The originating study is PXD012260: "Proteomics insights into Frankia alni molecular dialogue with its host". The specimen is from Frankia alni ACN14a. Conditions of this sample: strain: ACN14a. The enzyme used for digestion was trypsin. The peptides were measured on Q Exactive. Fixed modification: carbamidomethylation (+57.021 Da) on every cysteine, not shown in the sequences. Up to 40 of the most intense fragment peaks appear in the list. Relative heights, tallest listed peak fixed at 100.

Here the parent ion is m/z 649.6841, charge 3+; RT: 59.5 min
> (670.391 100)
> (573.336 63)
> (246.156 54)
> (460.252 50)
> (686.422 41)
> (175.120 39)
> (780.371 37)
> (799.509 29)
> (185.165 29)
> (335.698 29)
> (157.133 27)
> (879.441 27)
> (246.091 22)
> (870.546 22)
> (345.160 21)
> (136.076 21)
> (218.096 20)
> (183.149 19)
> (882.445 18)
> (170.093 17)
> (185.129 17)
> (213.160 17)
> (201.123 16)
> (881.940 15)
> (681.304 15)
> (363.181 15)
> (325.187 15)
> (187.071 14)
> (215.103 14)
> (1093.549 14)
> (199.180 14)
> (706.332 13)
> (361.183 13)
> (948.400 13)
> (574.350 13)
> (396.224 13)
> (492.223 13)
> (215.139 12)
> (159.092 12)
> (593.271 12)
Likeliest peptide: VPAYWYVVDALPLNAAGK
Estimated probability: 90%
Chemical formula: C94H139N21O24
Precursor mass error: +0.1 ppm
Backbone bonds with an ion: 5 of 17
Order not shown by the fragments: V1-Y6, V8-L11, N14-K18
Peak labels:
> (670.391 100) = y_7
> (573.336 63) = y_6
> (246.156 54) = ?
> (460.252 50) = y_5
> (686.422 41) = ?
> (175.120 39) = ?
> (780.371 37) = b_6
> (799.509 29) = ?
> (185.165 29) = ?
> (335.698 29) = y_7 2+
> (157.133 27) = ?
> (879.441 27) = b_7
> (246.091 22) = ?
> (870.546 22) = ?
> (345.160 21) = ?
> (136.076 21) = imm Y
> (218.096 20) = ?
> (183.149 19) = ?
> (882.445 18) = ?
> (170.093 17) = ?
> (185.129 17) = ?
> (213.160 17) = ?
> (201.123 16) = ?
> (881.940 15) = ?
> (681.304 15) = internal-PAYWY
> (363.181 15) = ?
> (325.187 15) = internal-PLN
> (187.071 14) = ?
> (215.103 14) = ?
> (1093.549 14) = ?
> (199.180 14) = ?
> (706.332 13) = ?
> (361.183 13) = ?
> (948.400 13) = ?
> (574.350 13) = ?
> (396.224 13) = internal-PLNA
> (492.223 13) = ?
> (215.139 12) = ?
> (159.092 12) = imm W
> (593.271 12) = ?
Likely interfering peptide: NM(ox)VTGASTADLALLLVDAR (3+, m/z 649.68): y_1 175.120, y_2 246.156, y_3 361.183, y_6 686.422, y_7 799.509, y_8 870.546